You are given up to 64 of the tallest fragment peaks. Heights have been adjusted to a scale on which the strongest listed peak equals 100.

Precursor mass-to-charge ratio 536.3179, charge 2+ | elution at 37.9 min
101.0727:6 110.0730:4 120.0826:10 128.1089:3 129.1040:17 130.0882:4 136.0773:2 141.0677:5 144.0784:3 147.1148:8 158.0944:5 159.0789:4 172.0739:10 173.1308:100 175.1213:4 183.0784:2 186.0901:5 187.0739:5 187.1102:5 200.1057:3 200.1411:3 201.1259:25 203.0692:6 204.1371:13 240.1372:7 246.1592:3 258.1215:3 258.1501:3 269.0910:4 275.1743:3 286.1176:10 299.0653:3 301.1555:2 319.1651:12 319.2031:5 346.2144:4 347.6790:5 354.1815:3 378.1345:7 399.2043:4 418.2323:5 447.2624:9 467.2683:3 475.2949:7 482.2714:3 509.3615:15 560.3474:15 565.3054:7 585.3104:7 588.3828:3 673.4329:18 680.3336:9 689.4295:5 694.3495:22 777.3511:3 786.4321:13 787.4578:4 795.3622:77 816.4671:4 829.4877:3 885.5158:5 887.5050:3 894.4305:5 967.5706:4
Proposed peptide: NGNIILTAQK, 0.99
Elemental formula: C46H82N14O15
Cleavages seen: 8 of 9
Organism: Leuconostoc gelidum
Observed mass: 1070.621 Da
Assignments: 147.11 -> y1 +K | 275.17 -> y2 +Q | 346.21 -> y3 +A | 447.26 -> y4 +T | 560.35 -> y5 +L | 673.43 -> y6 +I | 172.07 -> b2 +NG | 286.12 -> b3 +N | 399.20 -> b4 +I | 129.10 -> y1-H2O | 130.09 -> y1-NH3 | 258.15 -> y2-NH3 | 269.09 -> b3-NH3 | 144.08 -> a2 | 258.12 -> a3 | 101.07 -> imm(Q)

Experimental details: Sample conditions: material: bacterial cells; medium: meat simulation medium; time: exponential growth phase. Digested with trypsin. Acquisition details: instrument Q Exactive HF-X, fragmentation HCD.